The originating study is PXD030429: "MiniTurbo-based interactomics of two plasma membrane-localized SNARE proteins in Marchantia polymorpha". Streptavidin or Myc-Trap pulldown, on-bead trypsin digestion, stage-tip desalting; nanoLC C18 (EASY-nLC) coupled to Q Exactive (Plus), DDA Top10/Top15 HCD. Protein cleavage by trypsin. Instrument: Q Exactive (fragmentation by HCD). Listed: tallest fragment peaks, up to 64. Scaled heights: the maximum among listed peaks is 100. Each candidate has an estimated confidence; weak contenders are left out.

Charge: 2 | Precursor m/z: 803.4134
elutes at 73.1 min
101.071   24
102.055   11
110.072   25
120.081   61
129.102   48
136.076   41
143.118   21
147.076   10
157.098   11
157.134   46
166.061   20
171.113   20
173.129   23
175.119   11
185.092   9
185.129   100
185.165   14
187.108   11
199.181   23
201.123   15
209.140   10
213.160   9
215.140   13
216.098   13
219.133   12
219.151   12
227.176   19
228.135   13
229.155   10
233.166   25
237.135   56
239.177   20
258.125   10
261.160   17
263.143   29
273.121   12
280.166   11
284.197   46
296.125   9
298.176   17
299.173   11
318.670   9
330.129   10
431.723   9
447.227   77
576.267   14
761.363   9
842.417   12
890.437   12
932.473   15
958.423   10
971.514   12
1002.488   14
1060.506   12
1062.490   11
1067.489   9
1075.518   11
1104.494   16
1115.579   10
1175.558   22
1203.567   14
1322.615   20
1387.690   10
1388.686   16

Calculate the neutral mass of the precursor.
By the relation M = (m/z − 1.00728) × 2, M is 1604.812 Da.

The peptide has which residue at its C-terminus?
S, serine.

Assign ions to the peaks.
219.133 is y2, 932.473 is y9, 1175.558 is y11, 1322.615 is y12, 185.129 is b2, 284.197 is b3, 1002.488 is b9, 1115.579 is b10, 1387.690 is b13, 201.123 is y2-18, 157.134 is a2, 299.173 is internal-QGI, 101.071 is imm. Q, 120.081 is imm. F, 1388.686 is b13 13C

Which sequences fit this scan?
ALVFDQGDRISQGIS (confidence 99%)

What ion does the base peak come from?
m/z: 185.129 | Ion: b2 | Description: the first 2 residues (AL), charge 1+

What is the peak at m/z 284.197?
The peak at m/z 284.197 is b3: the first 3 residues (ALV), charge 1+.

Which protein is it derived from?
NAD(P)-binding domain-containing protein (AXG93_3810s1080, A0A176VCK8), residues 636 to 650 (not unique: other genes encoding it, 1).